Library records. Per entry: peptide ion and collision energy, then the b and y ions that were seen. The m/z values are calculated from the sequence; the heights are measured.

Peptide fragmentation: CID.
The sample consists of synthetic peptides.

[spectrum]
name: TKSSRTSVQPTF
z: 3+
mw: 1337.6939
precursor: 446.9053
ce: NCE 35
#mz	Intensity	assignment
1109.56	1	y10
975.52	1	b9
847.46	1	b8
779.39	1	y7
748.39	1	b7
678.35	1	y6
661.36	1	b6
619.33	1	y11++
591.31	1	y5
587.31	100	b11++
560.32	1	b5
555.28	1	y10++
536.79	4	b10++
492.25	1	y4
488.26	39	b9++
468.25	1	y8++
424.24	2	b8++
404.21	1	b4
364.19	10	y3
331.19	1	b6++
317.18	1	b3
280.66	1	b5++
267.13	1	y2
230.15	2	b2
166.09	13	y1
159.09	1	b3++

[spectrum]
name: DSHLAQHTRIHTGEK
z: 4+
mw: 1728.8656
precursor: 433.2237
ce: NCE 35
#mz	Intensity	assignment
1159.60	1	b10
1078.58	1	y9
941.52	1	y8
890.41	1	b8
840.47	1	y7
792.39	1	b14++
789.36	1	b7
727.87	1	b13++
695.88	3	y12++
684.37	1	y6
652.30	5	b6
648.83	5	b11++
639.34	10	y11++
603.82	4	y10++
580.30	1	b10++
571.28	2	y5
539.79	27	y9++
538.95	6	y14+++
528.59	92	b14+++
524.25	9	b5
509.94	100	y13+++
485.58	6	b13+++
471.26	37	y8++
466.57	8	b12+++
464.26	63	y12+++
453.21	9	b4
445.71	3	b8++
434.22	1	y4
432.89	1	b11+++
426.56	7	y11+++
402.88	14	y10+++
395.19	9	b7++
387.20	1	b10+++
360.20	18	y9+++
349.51	1	b9+++
342.69	1	y6++
340.13	10	b3
333.18	4	y3
326.66	1	b6++
314.51	1	y8+++
297.48	1	b8+++
286.15	1	y5++
276.16	1	y2
262.63	1	b5++
228.79	1	y6+++
227.11	1	b4++
217.62	3	y4++
203.07	6	b2
167.09	1	y3++
147.11	8	y1

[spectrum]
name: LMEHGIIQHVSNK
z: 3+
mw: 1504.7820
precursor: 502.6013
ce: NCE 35
#mz	Intensity	assignment
1261.66	1	y11
1158.61	1	b10
1132.62	1	y10
1059.54	1	b9
995.56	7	y9
938.54	2	y8
922.48	10	b8
825.46	9	y7
794.42	9	b7
712.37	10	y6
696.86	48	y12++
681.34	18	b6
680.35	19	b12++
631.34	100	y11++
623.32	11	b11++
584.32	30	y5
579.81	18	b10++
568.25	6	b5
566.81	77	y10++
530.27	25	b9++
511.23	4	b4
498.29	1	y9++
469.77	4	y8++
461.74	4	b8++
447.26	24	y4
413.23	15	y7++
397.72	4	b7++
374.17	5	b3
356.69	4	y6++
348.19	26	y3
341.17	1	b6++
292.66	9	y5++
261.16	4	y2
256.12	1	b4++
245.13	12	b2
224.13	1	y4++
147.11	1	y1

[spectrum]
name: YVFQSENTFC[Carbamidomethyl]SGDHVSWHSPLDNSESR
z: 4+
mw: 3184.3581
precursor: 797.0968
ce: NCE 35
#mz	Intensity	assignment
1650.76	1	y14
1535.61	1	b13
1511.65	1	y26++
1462.61	1	b25++
1462.12	1	y25++
1420.58	1	b12
1414.63	1	y12
1363.56	1	b11
1327.60	1	y11
1324.56	1	y23++
1297.56	1	b22++
1281.04	1	y22++
1276.53	1	b10
1183.50	1	b20++
1159.50	1	y20++
1141.52	1	y10
1134.97	1	b19++
1116.50	1	b9
1108.97	3	y19++
1091.46	3	b18++
1035.44	5	y18++
1022.93	1	b17++
1004.46	7	y9
1004.42	7	b26+++
975.41	100	b25+++
975.08	100	y25+++
969.43	27	b8
955.42	3	y17++
932.40	1	b24+++
929.89	1	b16++
917.43	7	y8
911.91	3	y16++
903.39	1	b23+++
886.37	1	b15++
883.40	49	y15++
883.37	49	y23+++
868.38	1	b7
865.37	4	b22+++
854.36	18	y22+++
836.84	1	b14++
827.03	2	b21+++
825.88	3	y14++
820.38	2	y7
811.35	8	y21+++
789.34	6	b20+++
773.33	4	y20+++
757.36	5	y13++
756.98	5	b19+++
754.34	3	b6
739.65	3	y19+++
727.97	4	b18+++
707.82	3	y12++
707.30	3	y6
690.63	7	y18+++
664.30	1	y11++
637.29	3	y17+++
625.30	4	b5
608.27	1	y16+++
592.27	4	y5
589.27	1	y15+++
571.27	2	y10++
550.93	1	y14+++
538.27	2	b4
502.74	1	y9++
478.23	1	y4
472.22	1	y12+++
459.22	3	y8++
443.21	1	y11+++
410.21	2	b3
391.19	1	y3
381.18	1	y10+++
263.14	6	b2
262.15	2	y2

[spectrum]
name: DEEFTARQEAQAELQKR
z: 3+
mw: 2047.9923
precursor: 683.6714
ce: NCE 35
#mz	Intensity	assignment
1746.79	1	b15
1618.73	1	b14
1505.65	1	b13
1376.61	1	b12
1356.73	1	y11
1305.57	3	b11
1200.63	1	y10
1177.51	11	b10
1106.47	12	b9
1072.57	2	y9
977.43	5	b8
967.49	1	y16++
943.53	11	y8
902.97	77	y15++
872.49	23	y7
849.37	9	b7
838.45	100	y14++
809.87	2	b14++
764.91	95	y13++
753.33	5	b13++
744.44	54	y6
714.39	41	y12++
693.27	1	b6
688.81	2	b12++
673.40	30	y5
653.29	23	b11++
622.24	7	b5
589.26	9	b10++
553.74	9	b9++
544.36	31	y4
536.79	3	y9++
521.19	5	b4
489.22	2	b8++
472.27	17	y8++
436.75	5	y7++
431.27	12	y3
425.19	3	b7++
374.12	16	b3
372.72	10	y6++
337.20	2	y5++
303.21	4	y2
272.68	4	y4++
245.08	17	b2
216.14	1	y3++

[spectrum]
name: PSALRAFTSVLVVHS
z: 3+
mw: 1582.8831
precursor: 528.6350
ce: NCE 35
#mz	Intensity	assignment
1242.72	2	b12
1143.65	4	b11
1059.58	1	y10
1030.57	9	b10
988.55	1	y9
931.50	8	b9
844.47	8	b8
841.48	8	y8
743.92	69	y14++
740.43	33	y7
700.41	100	y13++
671.40	13	b13++
653.40	15	y6
621.86	55	b12++
608.35	8	y11++
596.35	6	b6
572.33	58	b11++
554.33	59	y5
515.79	24	b10++
466.25	35	b9++
441.25	28	y4
421.24	6	y8++
372.21	12	b7++
370.72	4	y7++
369.21	5	b4
342.18	15	y3
327.20	5	y6++
298.68	2	b6++
277.67	3	y5++
263.16	5	b5++
256.13	3	b3
243.11	24	y2
221.13	1	y4++
185.09	9	b2

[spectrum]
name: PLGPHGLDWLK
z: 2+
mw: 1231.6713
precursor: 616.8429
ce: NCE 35
#mz	Intensity	assignment
1135.63	6	y10
1086.57	56	b10
1022.54	65	y9
973.49	27	b9
965.52	25	y8
868.47	12	y7
787.41	79	b8
731.41	47	y6
674.39	6	y5
672.38	10	b7
568.32	53	y10++
561.30	9	y4
559.30	8	b6
543.79	4	b10++
511.77	100	y9++
502.28	19	b5
487.25	12	b9++
483.26	8	y8++
446.28	59	y3
434.74	37	y7++
394.21	2	b8++
366.21	1	y6++
365.22	1	b4
336.70	1	b7++
280.15	1	b6++
268.17	7	b3
260.20	5	y2
211.14	6	b2